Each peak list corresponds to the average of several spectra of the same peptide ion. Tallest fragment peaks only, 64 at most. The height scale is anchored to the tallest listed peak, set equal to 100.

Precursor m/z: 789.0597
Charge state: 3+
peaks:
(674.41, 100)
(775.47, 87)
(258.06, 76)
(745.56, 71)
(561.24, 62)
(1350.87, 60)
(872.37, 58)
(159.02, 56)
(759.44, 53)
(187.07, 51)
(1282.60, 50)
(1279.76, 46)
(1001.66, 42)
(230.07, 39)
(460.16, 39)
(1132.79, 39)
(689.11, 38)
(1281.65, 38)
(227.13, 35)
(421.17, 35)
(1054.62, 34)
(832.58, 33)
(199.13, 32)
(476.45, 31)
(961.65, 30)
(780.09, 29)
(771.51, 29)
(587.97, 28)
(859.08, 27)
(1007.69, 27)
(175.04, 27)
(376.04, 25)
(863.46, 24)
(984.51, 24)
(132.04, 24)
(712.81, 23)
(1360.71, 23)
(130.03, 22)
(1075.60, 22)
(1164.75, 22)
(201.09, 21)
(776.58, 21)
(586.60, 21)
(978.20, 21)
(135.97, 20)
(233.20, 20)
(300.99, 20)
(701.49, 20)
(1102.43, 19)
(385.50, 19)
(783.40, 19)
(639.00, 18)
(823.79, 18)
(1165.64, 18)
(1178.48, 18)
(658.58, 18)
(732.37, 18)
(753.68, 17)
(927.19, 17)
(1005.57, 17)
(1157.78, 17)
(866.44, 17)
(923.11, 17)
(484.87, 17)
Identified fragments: 135.97 [immonium Y], 159.02 [immonium W], 175.04 [y(1)], 230.07 [a(2)], 258.06 [b(2)], 421.17 [b(3)], 460.16 [y(4)], 561.24 [y(5)], 674.41 [y(6)], 775.47 [y(7)], 776.58 [y(7) M+1], 783.40 [parent-H2O^3+], 859.08 [y(15)^2+], 961.65 [y(8)], 1005.57 [b(8)], 1054.62 [y(18)^2+], 1075.60 [y(9)], 1102.43 [b(9)-H2O], 1132.79 [y(10)], 1360.71 [y(12)]
Best match: AWYLDDKIDIGNWTITPGMR
Confidence: 0.99
Modifications: none; Cleavages seen: 12 of 19; Species: Escherichia coli

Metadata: The sample under study is from Escherichia coli. Fragment ions were generated by HCD. The fragment scans are low resolution (about ±0.5 m/z).